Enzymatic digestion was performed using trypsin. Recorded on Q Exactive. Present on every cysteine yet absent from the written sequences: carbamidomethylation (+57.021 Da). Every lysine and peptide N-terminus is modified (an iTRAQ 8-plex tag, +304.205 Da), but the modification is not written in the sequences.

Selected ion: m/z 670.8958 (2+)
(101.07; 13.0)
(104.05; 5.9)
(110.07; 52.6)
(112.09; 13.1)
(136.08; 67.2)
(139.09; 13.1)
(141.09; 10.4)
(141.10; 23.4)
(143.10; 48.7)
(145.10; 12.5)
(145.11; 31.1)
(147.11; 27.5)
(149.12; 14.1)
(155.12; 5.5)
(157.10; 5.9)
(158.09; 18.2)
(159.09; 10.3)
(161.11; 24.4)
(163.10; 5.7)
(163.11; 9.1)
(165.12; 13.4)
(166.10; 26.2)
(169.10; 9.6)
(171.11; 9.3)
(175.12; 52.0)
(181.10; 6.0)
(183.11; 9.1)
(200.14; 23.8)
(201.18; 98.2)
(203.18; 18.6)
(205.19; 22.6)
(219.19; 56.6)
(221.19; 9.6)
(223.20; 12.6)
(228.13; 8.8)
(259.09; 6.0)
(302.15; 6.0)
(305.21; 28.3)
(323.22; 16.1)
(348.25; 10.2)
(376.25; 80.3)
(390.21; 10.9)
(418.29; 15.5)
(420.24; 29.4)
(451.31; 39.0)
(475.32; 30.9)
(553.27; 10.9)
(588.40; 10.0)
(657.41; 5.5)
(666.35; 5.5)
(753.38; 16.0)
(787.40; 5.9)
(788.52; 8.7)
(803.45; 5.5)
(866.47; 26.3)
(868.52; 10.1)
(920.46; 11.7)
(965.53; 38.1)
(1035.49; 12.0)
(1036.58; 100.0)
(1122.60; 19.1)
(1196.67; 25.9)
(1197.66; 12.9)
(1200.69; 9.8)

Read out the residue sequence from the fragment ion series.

The precursor has m/z 670.8958 and charge 2+, which gives a neutral mass of 1339.777 Da.

Reading the y ions from the C-terminus, with water plus a proton (19.018) as the start:
y1 175.12: +156.10 = R
y 390.21: +215.09 = tentatively N + T, or Q + S, order unknown
y 553.27: +163.06 = Y
y 666.35: +113.08 = L/I
y 753.38: +87.03 = S
y 866.47: +113.09 = L/I
y 965.53: +99.06 = V
MH+ minus the last y ion: 375.25 = A with the terminal +304.21

b-ion ladder, read starting at the N-terminus, from a single proton (1.007):
b1 376.25: +375.24 = A with the terminal +304.21
b2 475.32: +99.07 = V
b3 588.40: +113.08 = L/I
b5 788.52: +200.12 = tentatively L/I + S, or T + V, order unknown

Putting the steps together: AVLSLY{215.09}R. This is not a full sequence. Read L as L or I.

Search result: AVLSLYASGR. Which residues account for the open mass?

ASG accounts for the 215.09 gap (calc. 215.091).
The whole peptide comes to 1339.777 Da, against 1339.777 measured.

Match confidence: 0.99
Explained peaks: 112.09 (immonium R-NH3), 136.08 (immonium Y), 158.09 (y1-NH3+), 175.12 (y1+), 302.15 (y3-NH3+), 348.25 (a1+), 376.25 (b1+), 390.21 (y4+), 475.32 (b2+), 553.27 (y5+), 588.40 (b3+), 657.41 (b4-H2O+), 666.35 (y6+), 753.38 (y7+), 788.52 (b5+), 866.47 (y8+), 965.53 (y9+)